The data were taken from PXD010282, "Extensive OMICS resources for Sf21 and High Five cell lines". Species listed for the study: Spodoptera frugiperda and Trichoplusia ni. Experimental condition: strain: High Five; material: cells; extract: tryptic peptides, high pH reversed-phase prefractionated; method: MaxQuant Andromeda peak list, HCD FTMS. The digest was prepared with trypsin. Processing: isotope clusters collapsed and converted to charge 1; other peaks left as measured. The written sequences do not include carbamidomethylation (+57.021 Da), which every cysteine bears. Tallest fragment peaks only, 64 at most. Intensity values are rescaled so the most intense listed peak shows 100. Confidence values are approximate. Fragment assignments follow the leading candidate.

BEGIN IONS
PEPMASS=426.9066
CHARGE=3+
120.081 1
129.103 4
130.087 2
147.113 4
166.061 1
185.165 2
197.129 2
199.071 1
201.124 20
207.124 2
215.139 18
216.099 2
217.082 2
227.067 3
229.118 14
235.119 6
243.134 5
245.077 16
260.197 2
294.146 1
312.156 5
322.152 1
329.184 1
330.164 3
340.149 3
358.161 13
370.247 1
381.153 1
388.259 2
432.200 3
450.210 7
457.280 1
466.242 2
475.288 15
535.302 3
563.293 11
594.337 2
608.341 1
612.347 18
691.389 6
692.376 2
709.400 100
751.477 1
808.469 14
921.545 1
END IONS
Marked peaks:
y6	709.400
int DI-CO	201.124
y5	612.347
a2	215.139
int ED	245.077
y4	475.288
int DI	229.118
y7	808.469
b3	358.161
int PHSQI	563.293
int PHSQ	450.210
y6-H2O	691.389
int PH	235.119
b2	243.134
y1-H2O	129.103
y1	147.113
int ED-H2O	227.067
b3-H2O	340.149
a3	330.164
y1-NH3	130.087
y6-NH3	692.376
y3	388.259
int SQ	216.099
int HSQI	466.242
y5-H2O	594.337
int PH-CO	207.124
y2	260.197
int VP	197.129
int ED-CO	217.082
int PHS	322.152
y3-H2O	370.247
int SQI	329.184
y4-H2O	457.280
y8	921.545
Peptide call: LEDIVPHSQIK
Estimated probability: 0.99
Mods: none
Molecular formula: C57H95N15O18
Calculated mass: 1277.6980 Da
Intensity explained: 93%
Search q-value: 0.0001
Source protein: Transmembrane protein 214 (LOC113502830, A0A7E5WJ62)
Order taken from the database: L1-E2